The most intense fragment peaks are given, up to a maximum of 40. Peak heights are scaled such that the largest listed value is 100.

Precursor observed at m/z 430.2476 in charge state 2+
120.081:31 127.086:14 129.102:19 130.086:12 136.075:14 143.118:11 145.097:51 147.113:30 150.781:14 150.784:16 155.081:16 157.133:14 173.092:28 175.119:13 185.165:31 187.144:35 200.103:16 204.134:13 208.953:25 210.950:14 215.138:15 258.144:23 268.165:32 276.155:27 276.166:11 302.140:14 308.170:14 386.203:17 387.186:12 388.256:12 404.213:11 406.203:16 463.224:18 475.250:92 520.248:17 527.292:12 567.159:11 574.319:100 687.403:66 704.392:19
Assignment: ATLVAQEK
Posterior probability: 99%
Calculated monoisotopic mass: 858.4811 Da
Mass error: -0.5 ppm
Intensity explained: 63%
Bond coverage: 6 of 7
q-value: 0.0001
Protein's organism: Chlamydomonas reinhardtii
Stretches of unproven order: A1-T2
Fragment annotation: y5 = 574.32, y4 = 475.25, y6 = 687.40, a2 = 145.10, internal-TL-CO = 187.14, b3-H2O = 268.17, y1 = 147.11, b2 = 173.09, y2 = 276.16, y2-H2O = 258.14, y1-H2O = 129.10, y3-H2O = 386.20, internal-AQ = 200.10, b2-H2O = 155.08, internal-TL = 215.14, y1-NH3 = 130.09, y3-NH3 = 387.19, y3 = 404.21

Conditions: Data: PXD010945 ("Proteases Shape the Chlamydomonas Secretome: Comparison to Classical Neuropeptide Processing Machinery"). Organism: Chlamydomonas reinhardtii. Recorded for this sample: material: soluble secretome of mating gametes; extract: SDS-PAGE gel slice, tryptic digest. The peptides come from proteins digested with trypsin. Data were collected on Orbitrap Fusion.